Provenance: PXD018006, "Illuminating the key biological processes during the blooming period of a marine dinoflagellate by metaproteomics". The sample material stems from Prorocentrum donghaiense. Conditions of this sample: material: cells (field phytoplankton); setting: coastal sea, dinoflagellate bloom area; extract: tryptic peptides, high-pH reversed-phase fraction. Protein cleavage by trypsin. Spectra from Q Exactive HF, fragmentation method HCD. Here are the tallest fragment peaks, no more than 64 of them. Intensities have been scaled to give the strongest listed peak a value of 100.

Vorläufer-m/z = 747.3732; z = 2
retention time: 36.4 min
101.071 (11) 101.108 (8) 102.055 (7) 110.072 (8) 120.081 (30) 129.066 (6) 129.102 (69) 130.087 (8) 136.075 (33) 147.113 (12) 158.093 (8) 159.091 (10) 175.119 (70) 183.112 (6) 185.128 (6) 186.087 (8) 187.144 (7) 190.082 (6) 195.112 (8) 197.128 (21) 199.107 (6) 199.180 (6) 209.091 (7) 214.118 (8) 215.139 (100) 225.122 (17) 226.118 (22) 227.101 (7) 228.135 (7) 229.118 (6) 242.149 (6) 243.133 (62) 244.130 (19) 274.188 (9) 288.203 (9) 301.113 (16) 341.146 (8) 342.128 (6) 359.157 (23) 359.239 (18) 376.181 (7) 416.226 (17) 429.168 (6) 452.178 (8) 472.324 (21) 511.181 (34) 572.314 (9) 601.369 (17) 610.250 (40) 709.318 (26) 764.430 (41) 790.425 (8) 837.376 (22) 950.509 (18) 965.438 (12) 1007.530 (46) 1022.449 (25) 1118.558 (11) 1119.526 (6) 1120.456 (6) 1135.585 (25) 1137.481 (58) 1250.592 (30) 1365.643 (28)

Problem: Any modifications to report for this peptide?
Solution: No modifications to list.

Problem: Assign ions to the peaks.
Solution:
y1	175.119
y2	288.203
y3	359.239
y4	472.324
y5	601.369
y6	764.430
y7	950.509
y8	1007.530
y9	1135.585
y11	1365.643
b2	244.130
b3	359.157
y1-NH3	158.093
y9-NH3	1118.558
b2-H2O	226.118
b2-NH3	227.101
b3-H2O	341.146
b3-NH3	342.128
a1	101.108
internal DQG	301.113
Q immonium	101.071
E immonium	102.055
Y immonium	136.075
W immonium	159.091

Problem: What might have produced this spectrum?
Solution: KDDQGWYEIALR
Assignment confidence: 99%

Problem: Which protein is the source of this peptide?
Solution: Uncharacterized protein (PCOR1329_LOCUS63236, A0ABN9W341, Prorocentrum cordatum), residues 132 to 143.